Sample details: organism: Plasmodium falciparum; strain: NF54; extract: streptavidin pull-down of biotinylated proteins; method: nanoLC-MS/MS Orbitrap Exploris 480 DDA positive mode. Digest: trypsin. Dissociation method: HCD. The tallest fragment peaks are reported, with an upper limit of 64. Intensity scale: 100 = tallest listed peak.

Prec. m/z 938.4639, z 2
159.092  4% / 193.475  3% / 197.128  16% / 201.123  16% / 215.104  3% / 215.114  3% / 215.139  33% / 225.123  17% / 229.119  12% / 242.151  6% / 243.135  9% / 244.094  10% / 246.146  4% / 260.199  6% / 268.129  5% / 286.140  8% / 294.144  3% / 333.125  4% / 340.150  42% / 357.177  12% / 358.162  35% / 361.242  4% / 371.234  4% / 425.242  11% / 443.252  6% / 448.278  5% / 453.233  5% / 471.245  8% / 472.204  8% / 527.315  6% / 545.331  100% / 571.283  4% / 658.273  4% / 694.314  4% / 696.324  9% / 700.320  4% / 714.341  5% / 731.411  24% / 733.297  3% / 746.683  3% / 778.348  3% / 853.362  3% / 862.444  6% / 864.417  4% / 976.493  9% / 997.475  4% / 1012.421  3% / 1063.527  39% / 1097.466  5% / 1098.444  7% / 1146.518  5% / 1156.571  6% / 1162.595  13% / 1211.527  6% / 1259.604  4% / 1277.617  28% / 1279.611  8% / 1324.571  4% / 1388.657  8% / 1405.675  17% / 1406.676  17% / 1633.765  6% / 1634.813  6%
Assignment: EIDLQDVSNMWPSTIK, probability 0.99
Theoretical neutral mass: 1874.9084 Da
Error: +2.6 ppm
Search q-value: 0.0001
Stretches of unproven order: E1-I2, I15-K16
Marked peaks: {"W immonium": 159.092, "ID-CO internal": 201.123, "DV internal": 215.104, "a2": 215.139, "b2-H2O": 225.123, "ID internal": 229.119, "LQ internal": 242.151, "b2": 243.135, "QD internal": 244.094, "y2": 260.199, "PST-H2O internal": 268.129, "PST internal": 286.140, "SNM internal": 333.125, "b3-H2O": 340.150, "DLQ internal": 357.177, "b3": 358.162, "y3": 361.242, "a4": 443.252, "y4": 448.278, "b4-H2O": 453.233, "b4": 471.245, "DLQD internal": 472.204, "y5-H2O": 527.315, "y5": 545.331, "b6-H2O": 696.324, "b6": 714.341, "y6": 731.411, "y7": 862.444, "y8": 976.493, "y9": 1063.527, "y10": 1162.595, "y11-H2O": 1259.604, "y11": 1277.617, "y12-NH3": 1388.657, "y12": 1405.675, "y12 iso1": 1406.676}